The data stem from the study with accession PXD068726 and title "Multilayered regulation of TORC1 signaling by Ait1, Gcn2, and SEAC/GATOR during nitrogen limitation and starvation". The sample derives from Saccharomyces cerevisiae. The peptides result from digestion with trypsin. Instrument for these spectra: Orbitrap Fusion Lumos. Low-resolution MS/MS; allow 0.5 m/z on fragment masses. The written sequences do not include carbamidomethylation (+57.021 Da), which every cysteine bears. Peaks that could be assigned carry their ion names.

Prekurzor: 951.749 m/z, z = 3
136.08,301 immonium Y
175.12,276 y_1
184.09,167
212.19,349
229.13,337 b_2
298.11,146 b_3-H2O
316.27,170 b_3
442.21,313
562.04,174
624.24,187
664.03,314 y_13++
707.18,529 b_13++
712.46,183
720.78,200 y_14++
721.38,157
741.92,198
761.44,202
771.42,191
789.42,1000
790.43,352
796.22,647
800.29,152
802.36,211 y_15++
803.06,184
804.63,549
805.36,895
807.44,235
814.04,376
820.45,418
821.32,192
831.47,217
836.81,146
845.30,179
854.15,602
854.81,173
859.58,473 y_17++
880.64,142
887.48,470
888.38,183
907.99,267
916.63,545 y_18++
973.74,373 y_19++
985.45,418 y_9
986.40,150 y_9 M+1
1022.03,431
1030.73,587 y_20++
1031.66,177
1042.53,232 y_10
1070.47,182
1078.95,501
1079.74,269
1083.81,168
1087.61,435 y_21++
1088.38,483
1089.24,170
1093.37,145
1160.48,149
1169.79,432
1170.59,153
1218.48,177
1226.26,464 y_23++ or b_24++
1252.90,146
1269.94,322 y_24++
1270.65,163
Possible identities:
1. NNSSNYNNNNGGYNGGR[+14.0157]GGGSFFSNNR [probable, 85%]
Modified residues: methylation on R17; Chemical formula: C115H165N43O44; Monoisotopic mass: 2852.1996 Da; Backbone bonds with an ion: 13 of 26; Protein's organism: Saccharomyces cerevisiae; Residues the ladder does not order: S4-Y6, G15-R17, G19-N26